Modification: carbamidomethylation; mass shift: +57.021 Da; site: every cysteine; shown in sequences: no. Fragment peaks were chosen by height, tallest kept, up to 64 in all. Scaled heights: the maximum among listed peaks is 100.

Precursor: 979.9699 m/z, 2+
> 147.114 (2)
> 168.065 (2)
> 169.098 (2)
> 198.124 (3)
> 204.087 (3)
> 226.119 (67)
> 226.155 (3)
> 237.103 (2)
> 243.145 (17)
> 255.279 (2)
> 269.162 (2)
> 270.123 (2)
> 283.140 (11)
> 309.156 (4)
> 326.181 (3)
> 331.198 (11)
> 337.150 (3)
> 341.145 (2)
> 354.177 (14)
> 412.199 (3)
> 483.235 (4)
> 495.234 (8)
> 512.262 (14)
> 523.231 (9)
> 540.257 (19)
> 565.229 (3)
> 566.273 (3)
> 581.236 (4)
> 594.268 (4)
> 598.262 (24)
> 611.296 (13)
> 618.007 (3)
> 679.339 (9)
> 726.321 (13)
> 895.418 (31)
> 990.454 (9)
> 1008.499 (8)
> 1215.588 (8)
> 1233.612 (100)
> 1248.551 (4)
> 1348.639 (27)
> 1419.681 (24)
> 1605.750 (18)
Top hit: AGPQWADPQISESNFSPK (prob. 99%)
Theoretical neutral mass: 1957.9170 Da; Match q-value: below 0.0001; Taxon: Mus musculus; Order taken from the database: A1-P3, P8-Q9, S11-E12, S13-F15, S16-P17
Annotation: {"147.114": "y1", "331.198": "y3", "679.339": "y6", "895.418": "y8", "1008.499": "y9", "1233.612": "y11", "1348.639": "y12", "1419.681": "y13", "1605.750": "y14", "226.119": "b3", "354.177": "b4", "540.257": "b5", "611.296": "b6", "726.321": "b7", "226.155": "y2-H2O", "337.150": "b4-NH3", "523.231": "b5-NH3", "594.268": "b6-NH3", "198.124": "a3", "326.181": "a4", "512.262": "a5", "283.140": "int GPQ", "341.145": "int DPQ", "412.199": "int PQW", "483.235": "int PQWA", "598.262": "int PQWAD"}

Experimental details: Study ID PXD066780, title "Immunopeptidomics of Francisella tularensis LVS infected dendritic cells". Sample preparation did not include digestion with a protease. The spectra were recorded on Q Exactive.